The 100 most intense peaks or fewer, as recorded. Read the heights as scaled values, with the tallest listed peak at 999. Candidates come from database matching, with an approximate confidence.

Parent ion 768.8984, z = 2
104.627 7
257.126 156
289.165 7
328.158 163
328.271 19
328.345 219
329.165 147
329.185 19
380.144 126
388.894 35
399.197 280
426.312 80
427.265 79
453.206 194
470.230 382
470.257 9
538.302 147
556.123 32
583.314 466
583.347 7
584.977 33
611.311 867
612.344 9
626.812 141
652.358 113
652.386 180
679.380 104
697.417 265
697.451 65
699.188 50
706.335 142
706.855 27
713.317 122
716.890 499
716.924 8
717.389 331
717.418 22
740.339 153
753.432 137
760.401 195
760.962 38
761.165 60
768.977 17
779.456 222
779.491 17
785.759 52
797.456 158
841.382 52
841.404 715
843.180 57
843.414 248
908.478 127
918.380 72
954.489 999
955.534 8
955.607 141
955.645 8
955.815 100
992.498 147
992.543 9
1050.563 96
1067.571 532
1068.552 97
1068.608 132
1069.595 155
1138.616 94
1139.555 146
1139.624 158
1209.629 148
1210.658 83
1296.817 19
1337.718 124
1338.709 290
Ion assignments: 611.311: y5, 841.404: y7, 954.489: y8, 1067.571: y9, 1138.616: y10, 1209.629: y11, 1337.718: y13, 257.126: b3, 328.158: b4, 399.197: b5, 470.230: b6, 583.314: b7, 797.456: b9, 1050.563: y9-NH3, 779.456: b9-H2O, 908.478: b10-H2O, 760.401: parent-NH3 2+
What it could be:
* [Carbamidomethyl]-AAGAAAIITEPEHTK	more likely than not, 65%
* none of these	less likely, 35%
Observed mass: 1535.782 Da

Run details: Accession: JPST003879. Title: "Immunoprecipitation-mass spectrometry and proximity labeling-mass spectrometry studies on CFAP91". Material from Mus musculus was analysed. Conditions of this sample: method: nanoLC-MS/MS, timsTOF Pro. Protein digestion was performed with trypsin.